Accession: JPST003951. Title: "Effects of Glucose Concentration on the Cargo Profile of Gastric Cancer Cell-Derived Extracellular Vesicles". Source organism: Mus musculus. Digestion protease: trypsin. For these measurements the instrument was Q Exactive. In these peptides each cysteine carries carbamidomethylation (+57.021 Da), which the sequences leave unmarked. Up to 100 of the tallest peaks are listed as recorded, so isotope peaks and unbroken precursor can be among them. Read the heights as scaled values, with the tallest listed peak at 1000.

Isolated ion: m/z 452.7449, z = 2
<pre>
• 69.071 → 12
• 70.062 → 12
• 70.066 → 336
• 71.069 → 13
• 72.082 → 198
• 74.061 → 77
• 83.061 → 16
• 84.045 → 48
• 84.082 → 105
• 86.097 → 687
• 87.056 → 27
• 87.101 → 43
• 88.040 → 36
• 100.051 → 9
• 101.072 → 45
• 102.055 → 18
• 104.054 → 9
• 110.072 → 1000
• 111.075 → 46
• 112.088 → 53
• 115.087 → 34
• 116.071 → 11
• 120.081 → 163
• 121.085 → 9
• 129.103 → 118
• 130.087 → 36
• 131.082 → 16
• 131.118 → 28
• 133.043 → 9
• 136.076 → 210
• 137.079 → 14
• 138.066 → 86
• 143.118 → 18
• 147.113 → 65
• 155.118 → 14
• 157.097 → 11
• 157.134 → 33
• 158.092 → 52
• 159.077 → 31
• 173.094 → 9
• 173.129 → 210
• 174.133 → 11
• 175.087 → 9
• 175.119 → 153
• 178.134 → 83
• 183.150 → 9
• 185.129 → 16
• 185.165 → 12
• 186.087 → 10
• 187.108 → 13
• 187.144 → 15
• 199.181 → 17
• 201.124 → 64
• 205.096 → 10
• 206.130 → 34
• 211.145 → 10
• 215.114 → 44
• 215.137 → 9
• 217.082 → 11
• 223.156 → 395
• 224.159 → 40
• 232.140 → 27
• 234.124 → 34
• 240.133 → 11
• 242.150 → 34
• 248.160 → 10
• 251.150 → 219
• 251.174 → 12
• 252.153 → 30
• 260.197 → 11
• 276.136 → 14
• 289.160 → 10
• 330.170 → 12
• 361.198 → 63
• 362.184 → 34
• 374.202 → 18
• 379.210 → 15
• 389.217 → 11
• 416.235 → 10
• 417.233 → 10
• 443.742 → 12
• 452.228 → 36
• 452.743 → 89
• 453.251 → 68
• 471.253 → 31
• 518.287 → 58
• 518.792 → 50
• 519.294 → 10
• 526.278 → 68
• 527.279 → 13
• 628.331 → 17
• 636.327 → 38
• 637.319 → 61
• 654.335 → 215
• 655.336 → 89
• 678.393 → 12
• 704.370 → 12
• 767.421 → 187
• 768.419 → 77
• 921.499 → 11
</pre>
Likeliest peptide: HLQFFGR - high, 99%
Molecular formula: C43H61N13O9 | Monoisotopic mass: 903.4715 Da | Precursor error: +4.1 ppm | From protein: Integrin alpha-2 (Itga2, Q62469) | Taxon: Mus musculus | Precursor neutral mass: 903.475 Da
Assignments:
ion	m/z
y_1	175.12
y_2	232.14
y_5	654.34
y_6	767.42
b_2	251.15
b_3	379.21
b_4	526.28
y_1-NH3	158.09
y_2-NH3	215.11
b_3-H2O	361.20
b_3-NH3	362.18
a_2	223.16
p-H2O 2+	443.74
p 2+	452.74
internal FG	205.10
internal LQ	242.15
internal QF	276.14
internal LQF	389.22
imm(Q-NH3)	84.05
imm(L/I)	86.10
imm(Q)	101.07
imm(H)	110.07
imm(R-NH3)	112.09
imm(F)	120.08
imm(L/I) iso1	87.10
imm(H) iso1	111.08
imm(F) iso1	121.09
a_2 iso1	224.16
b_2 iso1	252.15
b_4 iso1	527.28
y_5 iso1	655.34
y_6 iso1	768.42